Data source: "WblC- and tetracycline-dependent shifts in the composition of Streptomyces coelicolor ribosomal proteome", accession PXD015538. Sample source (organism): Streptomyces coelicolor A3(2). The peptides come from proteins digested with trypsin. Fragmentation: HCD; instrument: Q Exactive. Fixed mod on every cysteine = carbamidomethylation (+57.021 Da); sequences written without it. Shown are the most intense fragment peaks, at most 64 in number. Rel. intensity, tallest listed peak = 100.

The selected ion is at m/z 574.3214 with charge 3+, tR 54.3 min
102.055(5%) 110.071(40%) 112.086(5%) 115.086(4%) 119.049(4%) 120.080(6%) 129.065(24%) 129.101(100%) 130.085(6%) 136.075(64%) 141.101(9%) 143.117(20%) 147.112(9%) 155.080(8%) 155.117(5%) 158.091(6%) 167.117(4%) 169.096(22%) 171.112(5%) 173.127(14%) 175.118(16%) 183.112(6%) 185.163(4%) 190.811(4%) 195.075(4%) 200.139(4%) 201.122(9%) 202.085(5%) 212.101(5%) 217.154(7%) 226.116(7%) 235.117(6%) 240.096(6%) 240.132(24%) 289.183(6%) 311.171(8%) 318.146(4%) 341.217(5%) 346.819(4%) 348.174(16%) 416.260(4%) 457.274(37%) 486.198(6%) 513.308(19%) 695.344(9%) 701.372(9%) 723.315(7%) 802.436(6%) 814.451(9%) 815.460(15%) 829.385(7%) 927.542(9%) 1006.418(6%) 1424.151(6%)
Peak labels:
- 175.12: y1 +R
- 416.26: y4 +GLA
- 513.31: y5 +P
- 701.37: y7 +GM
- 814.45: y8 +L
- 927.54: y9 +I
- 695.34: b6
- 348.17: b6^2
- 158.09: y1-NH3
- 102.06: imm. E
- 110.07: imm. H
- 112.09: imm. R-NH3
Proposed peptide: KTEQAHVILGMPGLAR - 90%
Mods: none | Chemical formula: C75H129N23O21S | Monoisotopic mass: 1719.9454 Da | Precursor error: -1.8 ppm | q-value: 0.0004 | Protein: Uncharacterized zinc protease SCO5738 (SCO5738, O86835) | Observed mass: 1719.942 Da